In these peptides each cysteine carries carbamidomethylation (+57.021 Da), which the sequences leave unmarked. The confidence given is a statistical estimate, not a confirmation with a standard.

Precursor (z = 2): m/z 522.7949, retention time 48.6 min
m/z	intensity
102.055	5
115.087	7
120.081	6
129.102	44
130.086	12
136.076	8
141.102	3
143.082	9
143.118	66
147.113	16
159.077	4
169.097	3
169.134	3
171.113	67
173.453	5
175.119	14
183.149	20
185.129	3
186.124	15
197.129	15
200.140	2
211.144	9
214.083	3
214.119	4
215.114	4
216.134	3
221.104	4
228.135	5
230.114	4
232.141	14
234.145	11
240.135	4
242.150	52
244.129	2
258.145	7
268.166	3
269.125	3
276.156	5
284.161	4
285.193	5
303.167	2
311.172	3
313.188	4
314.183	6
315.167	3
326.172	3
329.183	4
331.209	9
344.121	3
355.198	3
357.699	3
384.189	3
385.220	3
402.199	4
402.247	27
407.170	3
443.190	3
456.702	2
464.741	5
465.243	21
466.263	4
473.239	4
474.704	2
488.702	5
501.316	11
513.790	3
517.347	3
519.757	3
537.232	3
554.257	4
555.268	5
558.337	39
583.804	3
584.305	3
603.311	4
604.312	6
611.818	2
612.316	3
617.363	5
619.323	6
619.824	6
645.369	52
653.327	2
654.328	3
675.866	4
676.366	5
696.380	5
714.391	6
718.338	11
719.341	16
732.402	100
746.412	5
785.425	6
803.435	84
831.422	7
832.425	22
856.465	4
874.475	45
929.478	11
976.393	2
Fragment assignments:
y1	175.119
y2	232.141
y3	331.209
y4	402.247
y5	501.316
y6	558.337
y7	645.369
y8	732.402
y9	803.435
y10	874.475
b2	171.113
b3	242.150
b4	313.188
y2-NH3	215.114
y3-NH3	314.183
y4-NH3	385.220
y8-H2O 2+	357.699
y9-H2O	785.425
y10-H2O	856.465
a2	143.118
a4	285.193
precursor-H2O 2+	513.790
int AA-CO	115.087
int AA	143.082
int AS	159.077
int LA	185.129
int GVA	228.135
int AAS	230.114
int SGV	244.129
int SGVA	315.167
Possible peptides: {"GLAASSGVAVGR": 0.99}
Monoisotopic mass: 1043.5724 Da
Mass error: +2.8 ppm
Share of listed intensity explained: 60%
Observed mass: 1043.575 Da
Order not shown by the fragments: G1-L2

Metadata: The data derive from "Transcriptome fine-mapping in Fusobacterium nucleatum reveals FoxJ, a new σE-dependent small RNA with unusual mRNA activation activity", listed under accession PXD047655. The specimen is from Fusobacterium nucleatum subsp. nucleatum ATCC 23726. Recorded for this sample: strain: ATCC 23726; material: cells; genome: NZ_CP028109.1. The proteins were cleaved with trypsin. Precursors were fragmented using HCD; instrument: Orbitrap Fusion.